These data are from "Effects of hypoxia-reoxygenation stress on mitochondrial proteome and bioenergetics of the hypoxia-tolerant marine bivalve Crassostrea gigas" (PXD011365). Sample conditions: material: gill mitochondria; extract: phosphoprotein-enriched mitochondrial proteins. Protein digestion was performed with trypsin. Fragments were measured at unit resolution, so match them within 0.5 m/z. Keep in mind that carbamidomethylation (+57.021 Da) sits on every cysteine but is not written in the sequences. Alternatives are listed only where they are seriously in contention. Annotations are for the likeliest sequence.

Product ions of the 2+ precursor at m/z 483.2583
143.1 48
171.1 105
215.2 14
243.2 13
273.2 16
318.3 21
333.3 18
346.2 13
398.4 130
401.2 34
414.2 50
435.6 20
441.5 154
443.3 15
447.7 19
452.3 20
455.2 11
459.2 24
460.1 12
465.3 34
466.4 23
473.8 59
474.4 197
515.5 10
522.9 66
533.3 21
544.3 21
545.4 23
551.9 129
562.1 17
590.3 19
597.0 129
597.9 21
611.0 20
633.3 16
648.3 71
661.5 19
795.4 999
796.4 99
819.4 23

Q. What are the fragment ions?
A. y4 533.3, y5 +D 648.3, y6 +F 795.4, y6(2+) 398.4, b2 +AV 171.1, b3 +F 318.3, b6 +DSL 633.3, b7 +W 819.4, a2 143.1, p-18(2+) 474.4, y6+i 796.4

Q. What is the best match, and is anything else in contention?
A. AVFDSLWK
Match probability: 0.99